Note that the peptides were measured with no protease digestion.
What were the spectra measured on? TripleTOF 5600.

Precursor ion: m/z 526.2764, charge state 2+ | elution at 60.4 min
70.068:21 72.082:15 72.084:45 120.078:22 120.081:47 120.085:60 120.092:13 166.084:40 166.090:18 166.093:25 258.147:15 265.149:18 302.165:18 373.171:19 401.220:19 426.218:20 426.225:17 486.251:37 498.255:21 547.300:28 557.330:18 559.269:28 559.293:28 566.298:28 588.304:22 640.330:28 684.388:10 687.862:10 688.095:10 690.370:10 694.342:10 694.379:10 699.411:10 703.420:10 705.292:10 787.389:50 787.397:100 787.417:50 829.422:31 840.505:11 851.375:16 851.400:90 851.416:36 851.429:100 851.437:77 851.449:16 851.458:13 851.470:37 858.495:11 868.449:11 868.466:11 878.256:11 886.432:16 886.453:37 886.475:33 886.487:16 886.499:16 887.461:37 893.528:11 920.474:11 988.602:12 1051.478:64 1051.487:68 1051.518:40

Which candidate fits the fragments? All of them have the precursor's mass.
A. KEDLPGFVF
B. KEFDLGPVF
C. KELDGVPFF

Answer: A

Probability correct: 99%
Fragment matches: immonium P = 70.068; immonium V = 72.082; immonium F = 120.081; y1 = 166.084; b2 = 258.147; b3 = 373.171; int. PGFV = 401.220; b4 = 486.251; y5 = 566.298; b6 = 640.330; b7 = 787.397; b8-H2O = 868.449; b8 = 886.475